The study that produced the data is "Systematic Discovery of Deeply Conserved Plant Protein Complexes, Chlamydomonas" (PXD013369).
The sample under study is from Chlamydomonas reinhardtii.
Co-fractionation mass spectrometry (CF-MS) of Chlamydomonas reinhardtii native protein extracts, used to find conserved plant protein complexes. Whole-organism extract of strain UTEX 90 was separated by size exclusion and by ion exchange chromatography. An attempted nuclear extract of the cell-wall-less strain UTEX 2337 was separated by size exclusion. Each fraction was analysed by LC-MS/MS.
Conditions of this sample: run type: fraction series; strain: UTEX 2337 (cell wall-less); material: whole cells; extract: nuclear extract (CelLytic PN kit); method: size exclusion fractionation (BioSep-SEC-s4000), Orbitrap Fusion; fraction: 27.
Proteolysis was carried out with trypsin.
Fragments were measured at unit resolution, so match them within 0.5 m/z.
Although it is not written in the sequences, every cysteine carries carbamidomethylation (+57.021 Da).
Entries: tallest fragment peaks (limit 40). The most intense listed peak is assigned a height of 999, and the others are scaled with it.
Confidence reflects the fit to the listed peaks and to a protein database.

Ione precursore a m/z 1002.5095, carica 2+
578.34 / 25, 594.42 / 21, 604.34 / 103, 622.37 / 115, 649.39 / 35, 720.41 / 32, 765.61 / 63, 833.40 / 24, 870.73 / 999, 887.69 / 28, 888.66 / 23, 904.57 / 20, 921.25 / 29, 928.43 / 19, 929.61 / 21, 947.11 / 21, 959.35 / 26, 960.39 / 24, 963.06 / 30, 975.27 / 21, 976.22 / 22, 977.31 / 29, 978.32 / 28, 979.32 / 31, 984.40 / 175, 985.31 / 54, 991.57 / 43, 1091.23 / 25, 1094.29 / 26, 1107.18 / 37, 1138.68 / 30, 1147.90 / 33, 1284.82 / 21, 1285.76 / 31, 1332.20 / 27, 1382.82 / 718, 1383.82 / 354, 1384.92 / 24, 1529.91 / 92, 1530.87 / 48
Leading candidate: YTPLFPFFSALAAAEGSSK
Assignment confidence: firm, 99%
Modified residues: none
Elemental formula: C96H138N20O27
Theoretical neutral mass: 2003.0040 Da
Explained intensity: 79%
Bonds covered: 11 of 18
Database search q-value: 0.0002
Protein: isoleucine--tRNA ligase (CHLRE_16g651750v5, A8J9F3)
Location: 307-325
Order not fixed by the main ion series: P3-L4, A10-L11, A14-K19
Explained peaks: 578.34: y6 | 594.42: a5 | 604.34: b5-H2O | 622.37: b5 | 649.39: y7 | 720.41: y8 | 765.61: y15(2+) | 870.73: y17(2+) | 904.57: y10 | 921.25: y18(2+) | 991.57: y11 | 1138.68: y12 | 1284.82: b11 | 1285.76: y13 | 1382.82: y14 | 1383.82: y14 13C | 1529.91: y15 | 1530.87: y15 13C